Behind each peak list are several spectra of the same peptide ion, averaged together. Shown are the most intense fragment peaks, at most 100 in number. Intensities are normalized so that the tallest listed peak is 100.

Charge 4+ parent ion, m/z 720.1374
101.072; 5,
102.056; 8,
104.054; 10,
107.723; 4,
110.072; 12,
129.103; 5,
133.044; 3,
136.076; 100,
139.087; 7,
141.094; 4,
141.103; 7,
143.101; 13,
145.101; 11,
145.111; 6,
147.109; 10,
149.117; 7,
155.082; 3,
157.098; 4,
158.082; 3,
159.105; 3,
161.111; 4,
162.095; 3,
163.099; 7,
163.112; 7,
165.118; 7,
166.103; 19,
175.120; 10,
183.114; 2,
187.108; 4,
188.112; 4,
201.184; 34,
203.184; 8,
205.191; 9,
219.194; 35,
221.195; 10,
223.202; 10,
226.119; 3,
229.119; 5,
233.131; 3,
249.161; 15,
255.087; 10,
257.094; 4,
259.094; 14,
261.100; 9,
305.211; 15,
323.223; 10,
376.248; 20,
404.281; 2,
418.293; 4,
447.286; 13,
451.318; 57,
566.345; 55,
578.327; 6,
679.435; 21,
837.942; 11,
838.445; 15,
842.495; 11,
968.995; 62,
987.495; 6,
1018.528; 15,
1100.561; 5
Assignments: 451.318 = y1 +K(itraq8), 566.345 = y2 +D, 679.435 = y3 +I, 842.495 = y4 +Y, 376.248 = b1 +(itraq8)-A, 447.286 = b2 +A, 578.327 = b3 +M, 837.942 = b14 2+, 968.995 = b16 2+ +FD, 1018.528 = b17 2+ +V, 129.103 = int(GV-CO), 157.098 = int(GV), 229.119 = int(ID), 102.056 = immonium E, 104.054 = immonium M, 136.076 = immonium Y, 305.211 = cleaved tag, 838.445 = b14 2+ isotope
Suggested sequence: (itraq8)-AAMESGVATRPIADFDVYIDK(itraq8) (confidence 0.90)
Modifications: an iTRAQ 8-plex tag on the N-terminus and an iTRAQ 8-plex tag on K21; Formula: C114[13C]14H205N31[15N]2O39S; Theoretical neutral mass: 2876.5204 Da; Intensity explained: 55%; Bond coverage: 9 of 20; Protein: NADP-dependent malic enzyme (maeB, P76558); Order not fixed by the main ion series: E4-D14, F15-D16

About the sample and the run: Origin (species): Escherichia coli. Fragmentation: HCD.